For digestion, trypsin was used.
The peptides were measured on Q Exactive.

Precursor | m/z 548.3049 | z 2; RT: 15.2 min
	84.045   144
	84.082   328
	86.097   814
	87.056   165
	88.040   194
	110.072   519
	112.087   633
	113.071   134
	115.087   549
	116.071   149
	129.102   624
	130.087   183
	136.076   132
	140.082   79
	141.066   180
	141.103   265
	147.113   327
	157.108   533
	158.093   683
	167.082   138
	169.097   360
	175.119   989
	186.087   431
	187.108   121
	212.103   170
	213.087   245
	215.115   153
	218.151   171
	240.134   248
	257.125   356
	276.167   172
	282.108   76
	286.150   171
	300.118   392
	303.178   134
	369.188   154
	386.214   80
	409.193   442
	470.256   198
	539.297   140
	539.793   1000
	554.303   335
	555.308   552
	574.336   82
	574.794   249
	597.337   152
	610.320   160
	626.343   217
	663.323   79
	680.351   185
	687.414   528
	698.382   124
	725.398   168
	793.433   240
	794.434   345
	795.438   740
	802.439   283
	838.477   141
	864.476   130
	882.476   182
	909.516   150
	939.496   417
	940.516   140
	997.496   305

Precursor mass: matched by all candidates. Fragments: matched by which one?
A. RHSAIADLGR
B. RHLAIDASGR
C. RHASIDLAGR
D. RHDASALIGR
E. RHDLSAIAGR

E
The counts of b and y ions that match are 5 for A, 5 for B, 8 for C, 7 for D and 11 for E.

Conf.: almost certain, 99%
Peak identities:
y1+ 175.12
y3+ 303.18
y6+ 574.34
y7+ 687.41
y8+ 802.44
y9+ 939.50
y9++ 470.26
b3+ 409.19
b6+ 680.35
b7+ 793.43
b8+ 864.48
y1-H2O+ 157.11
y1-NH3+ 158.09
y2-NH3+ 215.12
y3-NH3+ 286.15
b6-NH3+ 663.32
prec-H2O++ 539.30
prec-NH3++ 539.79
L/I immonium 86.10
D immonium 88.04
H immonium 110.07
R-NH3 immonium 112.09
Another precursor seems to contribute: NAAIQHIEAK, charge 2, m/z 547.80; its peaks: y1+ 147.11, b2+ 186.09, y2+ 218.15, b3+ 257.13, y5+ 597.34, y6+ 725.40, y7+ 838.48, y8+ 909.52